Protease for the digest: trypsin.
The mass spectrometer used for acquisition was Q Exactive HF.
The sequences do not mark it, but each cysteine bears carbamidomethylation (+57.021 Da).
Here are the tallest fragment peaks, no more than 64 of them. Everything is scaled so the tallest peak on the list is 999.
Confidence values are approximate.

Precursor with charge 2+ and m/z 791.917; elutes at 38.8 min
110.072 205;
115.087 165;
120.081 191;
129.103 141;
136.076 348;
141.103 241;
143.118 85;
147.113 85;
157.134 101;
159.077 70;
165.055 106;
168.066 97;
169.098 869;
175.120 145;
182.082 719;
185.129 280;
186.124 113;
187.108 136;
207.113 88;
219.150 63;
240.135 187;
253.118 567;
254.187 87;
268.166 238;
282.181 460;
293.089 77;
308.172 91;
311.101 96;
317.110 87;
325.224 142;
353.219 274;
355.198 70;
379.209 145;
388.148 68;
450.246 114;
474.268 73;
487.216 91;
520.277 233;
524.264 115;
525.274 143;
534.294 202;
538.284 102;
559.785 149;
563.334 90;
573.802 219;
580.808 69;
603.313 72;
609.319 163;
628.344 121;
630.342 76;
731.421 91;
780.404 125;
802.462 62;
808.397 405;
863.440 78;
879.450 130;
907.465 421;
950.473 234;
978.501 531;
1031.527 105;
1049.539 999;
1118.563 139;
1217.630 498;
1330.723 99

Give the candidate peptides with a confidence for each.
VSNDAIAHVAAPALAY
Reliability: 0.99
Close rivals: -

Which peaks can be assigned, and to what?
- y1, 182.082
- y2, 253.118
- y5, 534.294
- b2, 187.108
- b5, 487.216
- b8, 808.397
- b9, 907.465
- b10, 978.501
- b11, 1049.539
- b11 2+, 525.274
- b12 2+, 573.802
- b13, 1217.630
- b13 2+, 609.319
- b14, 1330.723
- b2-H2O, 169.098
- b11-H2O, 1031.527
- a8, 780.404
- int(AI-CO), 157.134
- int(AI), 185.129
- int(AAP), 240.135
- int(PAL), 282.181
- int(AHV), 308.172
- int(SND), 317.110
- int(APAL), 353.219
- int(AHVA), 379.209
- int(SNDA), 388.148
- imm. H, 110.072
- imm. Y, 136.076